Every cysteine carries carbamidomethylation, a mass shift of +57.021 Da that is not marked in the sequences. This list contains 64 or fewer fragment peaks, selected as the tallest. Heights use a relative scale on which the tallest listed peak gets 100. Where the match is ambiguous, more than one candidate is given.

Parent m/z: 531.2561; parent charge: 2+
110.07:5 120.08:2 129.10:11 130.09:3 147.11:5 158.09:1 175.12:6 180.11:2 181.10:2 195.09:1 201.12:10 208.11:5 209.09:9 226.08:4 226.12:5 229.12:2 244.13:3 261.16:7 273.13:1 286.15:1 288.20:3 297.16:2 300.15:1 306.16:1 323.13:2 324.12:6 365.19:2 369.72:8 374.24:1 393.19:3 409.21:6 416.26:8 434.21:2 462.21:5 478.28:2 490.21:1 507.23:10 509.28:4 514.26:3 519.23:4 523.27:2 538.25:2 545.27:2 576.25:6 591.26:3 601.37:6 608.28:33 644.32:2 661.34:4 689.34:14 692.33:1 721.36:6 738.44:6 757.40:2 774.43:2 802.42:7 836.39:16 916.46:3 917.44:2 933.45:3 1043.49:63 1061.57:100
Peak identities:
ion	m/z
y1 +R	175.12
y2 +M	306.16
y3 +S	393.19
y4 +N	507.23
y5 +T	608.28
y6 +I	721.36
y7 +D	836.39
b2 +QP	226.12
y1-17	158.09
y4-17	490.21
y5-17	591.26
b2-18	208.11
b2-17	209.09
b3-18	323.13
b3-17	324.12
b5-17	538.25
First choice: QPDITNSMR
Reliability: 0.99
PTMs: none | Chemical formula: C42H72N14O16S | Share of listed intensity explained: 24% | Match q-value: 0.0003 | Order taken from the database: Q1-P2

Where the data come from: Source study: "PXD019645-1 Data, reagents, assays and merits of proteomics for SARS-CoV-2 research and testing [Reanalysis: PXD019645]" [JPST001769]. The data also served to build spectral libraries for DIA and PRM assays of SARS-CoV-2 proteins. Proteins were proteolysed with trypsin. Spectra from Orbitrap Fusion Lumos.